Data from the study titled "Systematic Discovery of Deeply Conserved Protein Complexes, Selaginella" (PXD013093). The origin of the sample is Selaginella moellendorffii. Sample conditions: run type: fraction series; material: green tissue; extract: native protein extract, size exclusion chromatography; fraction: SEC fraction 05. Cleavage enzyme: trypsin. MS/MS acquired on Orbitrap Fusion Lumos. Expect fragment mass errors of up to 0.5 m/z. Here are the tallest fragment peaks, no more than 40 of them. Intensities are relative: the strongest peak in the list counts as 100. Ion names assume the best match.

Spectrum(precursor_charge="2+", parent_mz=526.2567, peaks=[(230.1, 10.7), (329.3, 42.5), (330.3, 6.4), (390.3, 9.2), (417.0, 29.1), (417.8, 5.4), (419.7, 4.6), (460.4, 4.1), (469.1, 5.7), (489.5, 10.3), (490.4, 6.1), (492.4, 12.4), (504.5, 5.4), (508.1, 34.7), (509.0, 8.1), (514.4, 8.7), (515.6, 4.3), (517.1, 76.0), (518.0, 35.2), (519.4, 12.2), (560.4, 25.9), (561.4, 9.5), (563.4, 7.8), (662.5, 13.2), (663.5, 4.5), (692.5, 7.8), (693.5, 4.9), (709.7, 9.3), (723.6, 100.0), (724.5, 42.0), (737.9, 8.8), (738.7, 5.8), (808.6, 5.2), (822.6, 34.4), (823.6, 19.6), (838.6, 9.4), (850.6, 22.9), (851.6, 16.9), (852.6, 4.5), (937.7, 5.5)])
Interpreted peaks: 390.3 [y3 +ENK]; 489.5 [y4 +V]; 560.4 [y5 +A]; 723.6 [y6 +Y]; 822.6 [y7 +V]; 937.7 [y8 +D]; 230.1 [b2 +ND]; 329.3 [b3 +V]; 492.4 [b4 +Y]; 563.4 [b5 +A]; 662.5 [b6 +V]; 460.4 [y8-H2O^2]; 517.1 [parent-H2O^2]; 561.4 [y5 M+1]; 663.5 [b6 M+1]; 724.5 [y6 M+1]; 823.6 [y7 M+1]
Sequence: NDVYAVENK 0.99
Share of listed intensity explained: 62%; Precursor neutral mass: 1050.499 Da; Residues whose order the peaks leave open: E7-K9